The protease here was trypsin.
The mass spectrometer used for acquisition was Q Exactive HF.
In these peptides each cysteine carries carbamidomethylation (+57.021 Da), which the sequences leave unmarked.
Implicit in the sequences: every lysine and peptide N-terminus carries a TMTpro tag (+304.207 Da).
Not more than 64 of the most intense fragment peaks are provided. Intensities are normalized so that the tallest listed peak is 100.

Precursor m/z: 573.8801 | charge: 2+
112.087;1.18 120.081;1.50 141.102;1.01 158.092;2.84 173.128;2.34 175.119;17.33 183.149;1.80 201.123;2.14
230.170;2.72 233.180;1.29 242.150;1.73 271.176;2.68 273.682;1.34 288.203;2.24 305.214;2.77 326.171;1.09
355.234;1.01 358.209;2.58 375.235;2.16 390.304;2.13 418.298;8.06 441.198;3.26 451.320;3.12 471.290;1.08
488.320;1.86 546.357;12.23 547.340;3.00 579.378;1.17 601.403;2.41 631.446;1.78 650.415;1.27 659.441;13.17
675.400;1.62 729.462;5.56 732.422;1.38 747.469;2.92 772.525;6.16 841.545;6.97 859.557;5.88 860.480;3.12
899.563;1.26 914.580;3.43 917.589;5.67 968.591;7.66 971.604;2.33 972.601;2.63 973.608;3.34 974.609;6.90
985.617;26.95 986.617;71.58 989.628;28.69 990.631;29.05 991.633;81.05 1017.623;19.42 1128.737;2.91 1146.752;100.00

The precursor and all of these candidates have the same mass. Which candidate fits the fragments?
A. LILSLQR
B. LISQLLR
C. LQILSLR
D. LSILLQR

The answer is C.

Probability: 0.99
Annotation: 175.119 = y1, 288.203 = y2, 375.235 = y3, 488.320 = y4, 601.403 = y5, 729.462 = y6, 418.298 = b1, 546.357 = b2, 659.441 = b3, 772.525 = b4, 859.557 = b5, 158.092 = y1-NH3, 271.176 = y2-NH3, 358.209 = y3-NH3, 471.290 = y4-NH3, 841.545 = b5-H2O, 390.304 = a1, 631.446 = a3, 1146.752 = precursor, 112.087 = immonium R-NH3, 305.214 = cleaved tag